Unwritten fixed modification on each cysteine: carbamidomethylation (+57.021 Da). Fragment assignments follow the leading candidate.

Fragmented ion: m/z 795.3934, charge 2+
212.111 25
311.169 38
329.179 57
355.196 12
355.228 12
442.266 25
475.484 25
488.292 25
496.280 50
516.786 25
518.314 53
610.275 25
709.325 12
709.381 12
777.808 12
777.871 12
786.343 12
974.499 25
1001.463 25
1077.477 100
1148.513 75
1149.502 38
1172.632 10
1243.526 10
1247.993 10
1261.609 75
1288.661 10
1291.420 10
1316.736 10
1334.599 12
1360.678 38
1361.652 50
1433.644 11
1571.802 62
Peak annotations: 518.31 [y4]; 1077.48 [y9]; 1148.51 [y10]; 1261.61 [y11]; 1360.68 [y12]; 329.18 [b3]; 442.27 [b4]; 311.17 [b3-H2O]; 496.28 [b5-NH3]
Best match: QTVIADEEDAPVFR [90%]
Formula: C69H108N18O25 | Calculated monoisotopic mass: 1588.7733 Da | Bonds covered: 5 of 13 | Neutral mass: 1588.772 Da | Residues the ladder does not order: Q1-T2, D6-A10, P11-R14

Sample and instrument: Conditions of this sample: organism: Schwanniomyces etchellsii; strain: CECT 11406; material: yeast cells. Protease used: trypsin. Instrument of acquisition: TripleTOF 6600+.